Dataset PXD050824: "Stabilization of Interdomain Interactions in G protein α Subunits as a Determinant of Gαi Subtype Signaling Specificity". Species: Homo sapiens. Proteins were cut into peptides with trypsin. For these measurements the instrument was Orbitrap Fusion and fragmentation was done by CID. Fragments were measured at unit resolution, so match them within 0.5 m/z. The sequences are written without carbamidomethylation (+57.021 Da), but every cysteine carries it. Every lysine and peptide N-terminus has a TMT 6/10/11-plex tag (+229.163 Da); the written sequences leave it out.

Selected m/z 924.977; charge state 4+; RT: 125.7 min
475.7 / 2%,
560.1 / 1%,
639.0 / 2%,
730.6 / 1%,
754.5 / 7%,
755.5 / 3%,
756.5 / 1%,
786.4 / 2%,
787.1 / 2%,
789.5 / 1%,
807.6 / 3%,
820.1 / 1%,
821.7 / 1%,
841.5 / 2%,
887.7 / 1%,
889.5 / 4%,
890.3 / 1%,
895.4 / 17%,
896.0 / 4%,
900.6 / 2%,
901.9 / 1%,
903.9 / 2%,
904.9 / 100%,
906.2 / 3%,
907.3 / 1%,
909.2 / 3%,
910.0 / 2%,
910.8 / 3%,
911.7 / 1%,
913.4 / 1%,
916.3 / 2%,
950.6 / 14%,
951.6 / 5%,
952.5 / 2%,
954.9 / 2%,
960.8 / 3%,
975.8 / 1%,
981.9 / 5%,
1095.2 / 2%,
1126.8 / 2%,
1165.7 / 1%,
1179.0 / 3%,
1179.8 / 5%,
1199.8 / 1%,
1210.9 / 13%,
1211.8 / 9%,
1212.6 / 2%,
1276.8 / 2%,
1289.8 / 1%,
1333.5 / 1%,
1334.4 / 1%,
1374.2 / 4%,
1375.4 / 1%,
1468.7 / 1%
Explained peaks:
mz,ion
754.5,b6
755.5,b6 isotope
950.6,b8
951.6,b8 isotope
1210.9,y24++
1374.2,y28++
ID: GAMPPAPVPAGTPAPPGPATM[Oxidation]MPDGTLGLTPPTTER, probability 30% or GAMPPAPVPAGTPAPPGPATMM[Oxidation]PDGTLGLTPPTTER, probability 30%
Too few site-determining ions to place the modification firmly.